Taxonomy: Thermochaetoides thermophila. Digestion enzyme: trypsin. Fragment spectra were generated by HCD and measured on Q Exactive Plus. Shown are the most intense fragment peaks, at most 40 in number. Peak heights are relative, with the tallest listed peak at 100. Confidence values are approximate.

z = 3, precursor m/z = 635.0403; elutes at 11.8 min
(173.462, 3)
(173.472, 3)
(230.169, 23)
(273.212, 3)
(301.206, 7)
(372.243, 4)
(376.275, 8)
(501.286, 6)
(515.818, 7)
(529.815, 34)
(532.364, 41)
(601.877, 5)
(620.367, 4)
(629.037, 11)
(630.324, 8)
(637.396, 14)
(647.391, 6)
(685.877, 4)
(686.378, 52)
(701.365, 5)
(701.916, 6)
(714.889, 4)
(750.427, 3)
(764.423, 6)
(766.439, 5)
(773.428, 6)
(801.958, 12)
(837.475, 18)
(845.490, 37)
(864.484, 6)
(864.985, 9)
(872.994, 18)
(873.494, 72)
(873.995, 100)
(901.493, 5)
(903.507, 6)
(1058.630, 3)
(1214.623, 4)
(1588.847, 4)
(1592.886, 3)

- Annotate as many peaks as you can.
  [(376.275, "y1 +K[TMT6plex]"), (532.364, "y3 +GV"), (647.391, "y4 +D"), (845.490, "y6 +PT"), (601.877, "y7++ +K[TMT6plex]"), (637.396, "y8++ +A"), (701.916, "y9++ +E"), (766.439, "y10++ +E"), (801.958, "y11++ +A"), (301.206, "b1 +[TMT6plex]-A"), (372.243, "b2 +A"), (501.286, "b3 +E"), (630.324, "b4 +E"), (701.365, "b5 +A"), (1058.630, "b6 +K[TMT6plex]"), (529.815, "b6++"), (686.378, "b9++ +PTD"), (714.889, "b10++ +G"), (764.423, "b11++ +V"), (273.212, "a1"), (629.037, "p-H2O+++"), (230.169, "whole tag")]

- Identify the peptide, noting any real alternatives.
  [TMT6plex]-AAEEAK[TMT6plex]PTDGVK[TMT6plex], 0.99

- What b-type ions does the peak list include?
  b1, b2, b3, b4, b5, b6, b9, b10 and b11.